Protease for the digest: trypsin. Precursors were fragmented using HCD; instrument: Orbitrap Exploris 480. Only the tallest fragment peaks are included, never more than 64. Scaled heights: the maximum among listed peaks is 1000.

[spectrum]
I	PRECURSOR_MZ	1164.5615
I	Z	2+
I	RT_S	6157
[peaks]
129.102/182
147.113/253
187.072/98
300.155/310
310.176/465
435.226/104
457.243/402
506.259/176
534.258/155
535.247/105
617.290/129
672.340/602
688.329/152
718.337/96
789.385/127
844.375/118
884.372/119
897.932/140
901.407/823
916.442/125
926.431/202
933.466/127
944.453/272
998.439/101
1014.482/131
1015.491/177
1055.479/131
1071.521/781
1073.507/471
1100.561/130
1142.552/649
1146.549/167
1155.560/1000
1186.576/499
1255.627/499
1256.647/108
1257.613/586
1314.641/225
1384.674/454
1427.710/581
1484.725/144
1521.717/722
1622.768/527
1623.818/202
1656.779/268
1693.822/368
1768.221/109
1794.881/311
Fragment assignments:
147.113  y1
310.176  y2
457.243  y3
672.340  y5
844.375  y7
901.407  y8
1014.482  y9
1071.521  y10
1142.552  y11
1255.627  y12
1384.674  y13
1521.717  y14
1622.768  y15
1693.822  y16
1794.881  y17
897.932  y17++
933.466  y18++
187.072  b2
300.155  b3
534.258  b5
944.453  b9
1073.507  b10
1186.576  b11
1257.613  b12
1314.641  b13
1427.710  b14
1484.725  b15
1656.779  b17
129.102  y1-H2O
884.372  y8-NH3
617.290  b6-H2O
688.329  b7-H2O
789.385  b8-H2O
926.431  b9-H2O
1055.479  b10-H2O
506.259  a5
1155.560  precursor-H2O++
Ranked matches:
1) EGIYATATHELAGLGGDSQFYK (low, 50%)
2) EGIYATATHEIAGLGGDSQFYK (low, 50%)
Measured neutral mass: 2327.108 Da